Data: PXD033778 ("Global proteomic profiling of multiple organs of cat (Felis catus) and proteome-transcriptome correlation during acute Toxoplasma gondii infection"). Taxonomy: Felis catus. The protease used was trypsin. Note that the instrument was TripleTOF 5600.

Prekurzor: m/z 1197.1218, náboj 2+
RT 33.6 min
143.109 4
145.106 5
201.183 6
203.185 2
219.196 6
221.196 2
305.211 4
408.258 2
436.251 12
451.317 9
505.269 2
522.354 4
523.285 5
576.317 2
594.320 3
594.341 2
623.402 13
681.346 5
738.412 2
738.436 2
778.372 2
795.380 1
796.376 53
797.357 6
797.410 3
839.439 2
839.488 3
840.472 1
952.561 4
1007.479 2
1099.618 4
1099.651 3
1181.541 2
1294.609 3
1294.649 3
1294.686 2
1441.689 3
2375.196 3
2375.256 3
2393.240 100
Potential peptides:
* [+304.2054]-MSASDPNSSIFLTDTAK[+304.2054], 99%
Mods: an iTRAQ 8-plex tag on the N-terminus and an iTRAQ 8-plex tag on K17
Elemental formula: C89[13C]14H169N25[15N]2O35S
Calculated mass: 2392.2405 Da
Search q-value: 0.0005
Protein: Tryptophan--tRNA ligase, cytoplasmic (WARS1, A0ABI7XNA1)
Residues: 355-371
Species: Felis catus
Observed mass: 2392.229 Da
Order not fixed by the main ion series: P6-N7
Matched peaks:
2393.240 → precursor
796.376 → b(5)
623.402 → y(3)
436.251 → b(1)
451.317 → y(1)
681.346 → b(4)
523.285 → b(2)
1099.618 → y(7)
952.561 → y(6)
305.211 → intact tag
522.354 → y(2)
839.488 → y(5)
594.320 → b(3)
1294.609 → b(10)
1441.689 → b(11)
738.436 → y(4)
408.258 → a(1)
778.372 → b(5)-H2O
1181.541 → b(9)
505.269 → b(2)-H2O
1007.479 → b(7)
576.317 → b(3)-H2O